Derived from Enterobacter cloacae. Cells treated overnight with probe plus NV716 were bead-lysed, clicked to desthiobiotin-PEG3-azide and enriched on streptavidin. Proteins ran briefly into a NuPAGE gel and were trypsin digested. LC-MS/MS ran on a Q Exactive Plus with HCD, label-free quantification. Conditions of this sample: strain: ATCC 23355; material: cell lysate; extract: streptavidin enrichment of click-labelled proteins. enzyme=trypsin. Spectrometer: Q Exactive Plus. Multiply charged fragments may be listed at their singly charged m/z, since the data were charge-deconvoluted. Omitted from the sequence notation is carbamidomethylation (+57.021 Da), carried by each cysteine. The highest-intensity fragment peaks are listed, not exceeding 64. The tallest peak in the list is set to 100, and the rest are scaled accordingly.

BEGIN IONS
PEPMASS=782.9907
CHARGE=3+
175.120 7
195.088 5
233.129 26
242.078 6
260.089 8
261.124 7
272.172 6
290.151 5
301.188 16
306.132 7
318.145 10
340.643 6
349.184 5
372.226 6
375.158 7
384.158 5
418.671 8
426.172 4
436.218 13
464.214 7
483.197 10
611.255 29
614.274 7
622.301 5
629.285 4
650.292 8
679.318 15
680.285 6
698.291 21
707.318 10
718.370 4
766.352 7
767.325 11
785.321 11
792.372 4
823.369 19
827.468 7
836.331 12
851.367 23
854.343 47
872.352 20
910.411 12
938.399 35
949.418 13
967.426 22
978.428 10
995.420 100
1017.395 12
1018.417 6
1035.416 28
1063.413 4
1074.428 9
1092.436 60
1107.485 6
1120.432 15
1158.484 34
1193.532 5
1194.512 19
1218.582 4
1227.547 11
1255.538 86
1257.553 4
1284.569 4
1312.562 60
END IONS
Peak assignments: y1 = 175.12, y3 = 349.18, y4 = 436.22, y5 = 622.30, y6 = 679.32, y7 = 766.35, y8 = 823.37, y9 = 938.40, y10 = 995.42, y11 = 1158.48, y12 = 1255.54, y13 = 1312.56, b2 = 195.09, b5 = 426.17, b6 = 483.20, b7 = 611.26, b7++ = 306.13, b8 = 698.29, b9 = 785.32, b10 = 872.35, b11 = 1035.42, b12 = 1092.44, b8-H2O++ = 340.64, b9-H2O++ = 384.16, b10-H2O = 854.34, b12-H2O = 1074.43, internal PY-CO = 233.13, internal S(fo)GS-H2O = 242.08, internal S(fo)GS = 260.09, internal PY = 261.12, internal YGP = 318.15
Assignment: HGSGSGQSSSYGPYGS(fo)GSGWSSSR (75%) / HGSGSGQSSSYGPYGSGS(fo)GWSSSR (5%)
Localization is not certain.